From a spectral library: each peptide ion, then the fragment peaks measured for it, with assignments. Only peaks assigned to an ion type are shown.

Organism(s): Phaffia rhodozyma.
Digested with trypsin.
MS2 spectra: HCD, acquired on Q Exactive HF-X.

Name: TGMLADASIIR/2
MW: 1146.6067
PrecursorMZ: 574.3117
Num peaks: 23
131.081 36 a2
159.076 143 b2
173.128 58 int. SI-CO
175.119 158 y1
185.128 35 int. LA
201.123 32 int. SI
217.137 136 int. ML-CO
245.133 54 int. ML
272.106 31 b3-H2O
288.203 43 y2
290.117 491 b3
302.152 38 int. GML
375.205 45 a4
401.288 31 y3
403.200 58 b4
456.228 30 b5-H2O
488.319 114 y4
559.356 396 y5
674.383 521 y6
745.420 999 y7
858.504 546 y8
989.544 76 y9
1046.566 41 y10
Conf.: confident, 99%

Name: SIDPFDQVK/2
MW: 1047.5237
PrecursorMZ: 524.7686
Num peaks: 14
120.081 142 imm. F
129.102 110 y1-H2O
130.086 38 y1-NH3
147.113 60 y1
173.128 999 a2
201.123 279 b2
316.149 88 b3
367.197 121 y6 2+
488.214 75 int. PFDQ
489.265 55 y4
587.279 44 int. PFDQV
636.334 75 y5
733.387 349 y6
848.415 208 y7
Conf.: confident, 99%

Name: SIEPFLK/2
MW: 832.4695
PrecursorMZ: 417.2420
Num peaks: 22
120.081 116 imm. F
129.102 49 y1-H2O
130.086 27 y1-NH3
147.113 71 y1
173.128 999 a2
201.123 159 b2
209.092 15 int. EP-H2O
215.139 20 int. IE-CO
217.134 30 int. PF-CO
227.102 10 int. EP
242.186 21 y2-H2O
243.134 18 int. IE
245.128 89 int. PF
260.197 112 y2
356.160 49 int. EPF-H2O
358.212 42 int. PFL
374.171 26 int. EPF
407.265 60 y3
487.255 18 int. IEPF
504.318 223 y4
615.350 284 y5-H2O
633.360 142 y5
Conf.: confident, 99%

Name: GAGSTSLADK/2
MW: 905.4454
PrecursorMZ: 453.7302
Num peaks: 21
117.066 40 int. GS-CO
129.066 641 b2
129.102 151 y1-H2O
130.086 54 y1-NH3
145.061 99 int. GS
147.113 117 y1
186.087 129 b3
255.109 62 b4-H2O
262.140 155 y2
273.119 73 b4
308.669 89 y6-H2O 2+
333.177 187 y3
380.695 131 y8-H2O 2+
416.214 53 y9-H2O 2+
444.725 274 precursor-H2O 2+
446.260 91 y4
533.293 263 y5
634.341 374 y6
721.373 225 y7
760.385 128 y8-H2O
778.394 999 y8
Conf.: confident, 99%

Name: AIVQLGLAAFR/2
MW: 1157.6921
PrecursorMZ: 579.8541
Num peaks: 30
120.081 35 imm. F
157.133 500 a2
175.119 110 y1
185.128 613 b2
185.165 22 int. IV-CO
200.140 21 int. VQ-CO
213.160 22 int. IV
214.155 41 int. QL-CO
228.134 443 int. VQ
242.150 63 int. QL
284.197 146 b3
299.171 23 int. QLG
305.161 37 y2-NH3
313.187 53 int. GLAA
322.187 55 y2
341.218 71 int. IVQ
376.198 28 y3-NH3
384.259 22 a4
393.224 101 y3
395.228 42 b4-NH3
412.255 103 b4
464.261 196 y4
525.340 28 b5
577.346 116 y5
617.340 26 y6-NH3
634.367 999 y6
747.451 741 y7
858.483 139 y8-NH3
875.509 490 y8
974.577 328 y9
Conf.: confident, 99%